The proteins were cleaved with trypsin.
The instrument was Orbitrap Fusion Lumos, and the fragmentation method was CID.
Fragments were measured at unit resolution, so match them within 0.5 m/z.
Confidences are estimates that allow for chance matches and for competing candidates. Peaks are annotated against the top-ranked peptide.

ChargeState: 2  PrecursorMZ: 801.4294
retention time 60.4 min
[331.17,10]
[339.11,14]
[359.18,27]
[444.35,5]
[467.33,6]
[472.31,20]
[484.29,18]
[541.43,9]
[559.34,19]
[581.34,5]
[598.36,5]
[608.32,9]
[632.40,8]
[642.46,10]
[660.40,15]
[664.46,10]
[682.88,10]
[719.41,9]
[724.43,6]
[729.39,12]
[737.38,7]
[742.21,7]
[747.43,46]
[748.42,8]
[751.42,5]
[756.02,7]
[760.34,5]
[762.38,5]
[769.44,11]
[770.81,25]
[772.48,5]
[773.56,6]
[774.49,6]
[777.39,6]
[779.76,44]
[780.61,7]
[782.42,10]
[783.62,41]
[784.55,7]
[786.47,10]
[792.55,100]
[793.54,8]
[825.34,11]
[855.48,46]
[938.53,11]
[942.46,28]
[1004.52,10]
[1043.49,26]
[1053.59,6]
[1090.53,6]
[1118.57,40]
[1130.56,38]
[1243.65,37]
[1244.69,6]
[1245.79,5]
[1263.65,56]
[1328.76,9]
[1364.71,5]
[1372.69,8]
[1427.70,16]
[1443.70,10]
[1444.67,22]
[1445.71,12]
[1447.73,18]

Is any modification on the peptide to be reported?
The answer is yes: a TMT 6/10/11-plex tag on the N-terminus and carbamidomethylation on C7.

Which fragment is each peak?
484.29 (y4), 598.36 (y5 +N), 855.48 (y7 +PC(cam)), 942.46 (y8 +S), 1043.49 (y9 +T), 1130.56 (y10 +S), 1243.65 (y11 +L), 359.18 (b1 +(tmt)-E), 472.31 (b2 +L), 559.34 (b3 +S), 660.40 (b4 +T), 747.43 (b5 +S), 1004.52 (b7 +PC(cam)), 1118.57 (b8 +N), 1328.76 (b10 +PI), 1427.70 (b11 +V), 467.33 (y4-NH3), 581.34 (y5-NH3), 541.43 (b3-H2O), 642.46 (b4-H2O), 729.39 (b5-H2O), 331.17 (a1), 444.35 (a2), 632.40 (a4), 719.41 (a5), 1090.53 (a8), 792.55 (precursor-H2O++), 748.42 (b5 iso1), 1244.69 (y11 iso1)

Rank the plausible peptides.
  (tmt)-ELSTSPC(cam)NPIVR | 0.99

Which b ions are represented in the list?
b1, b2, b3, b4, b5, b7, b8, b10 and b11.

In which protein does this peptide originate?
Zinc finger protein 106 (ZNF106, Q9H2Y7), residues 637 to 648.